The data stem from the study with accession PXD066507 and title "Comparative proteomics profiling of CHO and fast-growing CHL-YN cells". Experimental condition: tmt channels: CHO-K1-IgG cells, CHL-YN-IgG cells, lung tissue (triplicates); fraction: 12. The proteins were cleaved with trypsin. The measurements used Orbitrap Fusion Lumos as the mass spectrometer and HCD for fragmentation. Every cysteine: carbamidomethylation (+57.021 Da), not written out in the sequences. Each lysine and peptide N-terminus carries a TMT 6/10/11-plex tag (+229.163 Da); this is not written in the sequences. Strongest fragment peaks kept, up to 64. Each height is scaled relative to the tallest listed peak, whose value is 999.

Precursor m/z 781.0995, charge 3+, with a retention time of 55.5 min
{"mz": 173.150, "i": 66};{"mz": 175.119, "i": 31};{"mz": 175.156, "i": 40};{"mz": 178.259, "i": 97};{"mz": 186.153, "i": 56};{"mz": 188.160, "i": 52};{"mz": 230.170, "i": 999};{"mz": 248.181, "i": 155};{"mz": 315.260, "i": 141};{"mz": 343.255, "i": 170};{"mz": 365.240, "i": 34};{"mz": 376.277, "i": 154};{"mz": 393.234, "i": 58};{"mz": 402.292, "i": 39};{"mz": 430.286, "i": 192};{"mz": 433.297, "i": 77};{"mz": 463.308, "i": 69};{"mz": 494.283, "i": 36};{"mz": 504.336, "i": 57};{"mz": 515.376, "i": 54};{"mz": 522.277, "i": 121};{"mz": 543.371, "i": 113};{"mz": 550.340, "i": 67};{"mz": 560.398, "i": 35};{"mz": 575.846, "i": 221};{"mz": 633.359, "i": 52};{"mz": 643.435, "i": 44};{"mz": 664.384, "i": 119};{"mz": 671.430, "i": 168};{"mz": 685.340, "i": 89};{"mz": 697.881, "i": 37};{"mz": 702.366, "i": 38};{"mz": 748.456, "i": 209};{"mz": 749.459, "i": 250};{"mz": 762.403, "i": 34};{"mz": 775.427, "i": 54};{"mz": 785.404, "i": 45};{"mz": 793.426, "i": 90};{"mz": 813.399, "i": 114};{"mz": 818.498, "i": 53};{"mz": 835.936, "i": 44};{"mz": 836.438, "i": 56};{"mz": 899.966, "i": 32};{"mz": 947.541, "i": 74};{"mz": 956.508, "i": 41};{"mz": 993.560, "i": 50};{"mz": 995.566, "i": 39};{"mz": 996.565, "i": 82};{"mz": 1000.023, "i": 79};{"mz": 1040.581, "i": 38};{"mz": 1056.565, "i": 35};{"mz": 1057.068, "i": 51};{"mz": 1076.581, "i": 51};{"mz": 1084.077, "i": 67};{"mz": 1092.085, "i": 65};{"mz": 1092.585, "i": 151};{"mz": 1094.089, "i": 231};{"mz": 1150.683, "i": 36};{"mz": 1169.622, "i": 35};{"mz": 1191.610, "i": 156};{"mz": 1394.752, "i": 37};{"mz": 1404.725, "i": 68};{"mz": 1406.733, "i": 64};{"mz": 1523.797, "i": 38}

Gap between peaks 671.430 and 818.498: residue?
Gap of 147.068 observed, consistent with residue mass 147.068 for phenylalanine (F).

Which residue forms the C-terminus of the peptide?
Lysine (K).

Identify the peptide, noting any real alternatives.
LSLQFEEDKENSSK, 0.99

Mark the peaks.
230.170 tag ion
575.846 y6++
430.286 b2
343.255 b1
671.430 b4
1191.610 b8
376.277 y1
315.260 a1
664.384 y4
543.371 b3
793.426 y5
1000.023 y13++
947.541 b6
463.308 y2
550.340 y3
836.438 y10++ isotope
515.376 a3
775.427 parent-NH3+++
818.498 b5
633.359 y7++
1076.581 b7
643.435 a4
835.936 y10++
956.508 y12++
402.292 a2
1523.797 y9
697.881 y8++
1394.752 y8
1150.683 y6
762.403 y9++
899.966 y11++

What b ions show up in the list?
b1, b2, b3, b4, b5, b6, b7 and b8.

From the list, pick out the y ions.
y1, y2, y3, y4, y5, y6, y7, y8, y9, y10, y11, y12 and y13.

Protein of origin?
Kinesin-like protein KIF15 (H671_4g13212, A0A061I2E3), residues 904 to 917; number of other genes with the same peptide: 1.

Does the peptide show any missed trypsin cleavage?
Missed cleavage count: 1; located after K9.